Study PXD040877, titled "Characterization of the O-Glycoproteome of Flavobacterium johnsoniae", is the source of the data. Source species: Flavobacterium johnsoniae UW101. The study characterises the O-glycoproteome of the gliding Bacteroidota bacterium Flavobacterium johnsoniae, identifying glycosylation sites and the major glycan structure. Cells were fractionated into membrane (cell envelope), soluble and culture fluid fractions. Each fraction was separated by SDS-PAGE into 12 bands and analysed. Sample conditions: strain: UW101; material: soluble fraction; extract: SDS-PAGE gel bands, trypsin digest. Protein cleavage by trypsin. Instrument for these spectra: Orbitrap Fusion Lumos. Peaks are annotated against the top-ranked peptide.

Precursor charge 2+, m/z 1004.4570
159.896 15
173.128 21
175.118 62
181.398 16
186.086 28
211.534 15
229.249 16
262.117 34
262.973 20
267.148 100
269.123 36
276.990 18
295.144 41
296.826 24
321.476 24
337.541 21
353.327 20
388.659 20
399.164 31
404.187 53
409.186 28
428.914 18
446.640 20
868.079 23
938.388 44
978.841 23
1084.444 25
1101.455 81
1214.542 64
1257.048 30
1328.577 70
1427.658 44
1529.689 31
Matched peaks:
| m/z | ion |
|---|---|
| 267.148 | a2 |
| 1101.455 | y8 |
| 1328.577 | y10 |
| 1214.542 | y9 |
| 175.118 | y1 |
| 404.187 | y3 |
| 938.388 | y7 |
| 1427.658 | y11 |
| 295.144 | b2 |
| 262.117 | int FN |
| 186.086 | int NA |
| 409.186 | b3 |
| 1084.444 | y8-NH3 |
Candidate: FFNATVNLYNTTW(diox)NDR
Estimated confidence: fairly high, 85%
Also possible: something else (very low, 15%)
Matched intensity: 60%
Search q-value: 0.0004
From protein: SusC-like TonB-dependent receptor (Fjoh_0736, A5FLZ8)
Position in protein: 692-707
Species: Flavobacterium johnsoniae
Measured neutral mass: 2006.899 Da